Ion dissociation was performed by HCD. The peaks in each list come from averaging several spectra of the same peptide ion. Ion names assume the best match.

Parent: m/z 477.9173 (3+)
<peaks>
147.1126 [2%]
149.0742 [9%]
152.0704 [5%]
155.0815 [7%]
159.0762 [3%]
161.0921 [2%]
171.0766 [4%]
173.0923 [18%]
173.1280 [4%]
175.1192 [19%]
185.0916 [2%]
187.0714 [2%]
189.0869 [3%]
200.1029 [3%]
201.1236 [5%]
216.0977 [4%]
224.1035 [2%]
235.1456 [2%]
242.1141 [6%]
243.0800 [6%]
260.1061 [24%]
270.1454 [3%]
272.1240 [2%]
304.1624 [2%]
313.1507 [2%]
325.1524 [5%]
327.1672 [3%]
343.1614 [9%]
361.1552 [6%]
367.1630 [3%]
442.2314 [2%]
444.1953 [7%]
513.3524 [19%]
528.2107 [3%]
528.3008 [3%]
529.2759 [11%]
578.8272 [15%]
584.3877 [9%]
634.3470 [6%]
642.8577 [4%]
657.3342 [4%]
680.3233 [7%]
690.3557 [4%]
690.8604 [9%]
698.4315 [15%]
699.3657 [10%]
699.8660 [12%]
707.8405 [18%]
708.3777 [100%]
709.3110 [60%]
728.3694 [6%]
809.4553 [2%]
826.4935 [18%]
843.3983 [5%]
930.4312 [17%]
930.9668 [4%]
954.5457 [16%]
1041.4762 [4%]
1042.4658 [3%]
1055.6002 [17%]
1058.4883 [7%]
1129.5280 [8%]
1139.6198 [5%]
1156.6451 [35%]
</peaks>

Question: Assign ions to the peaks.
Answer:
y1	175.1192
y4	513.3524
y5	584.3877
y6	698.4315
y7	826.4935
y8	954.5457
y9	1055.6002
y9++	528.3008
y10	1156.6451
y10++	578.8272
y11++	642.8577
b10	1129.5280
y7-NH3	809.4553
y10-NH3	1139.6198
y11-NH3++	634.3470
b3-CH4SO	313.1507

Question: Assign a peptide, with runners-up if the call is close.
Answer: M(ox)QTTQQNAPLKR (prob. 99%)

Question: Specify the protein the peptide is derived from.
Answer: Probable S-methylmethionine permease (mmuP, Q47689), residues 1 to 12.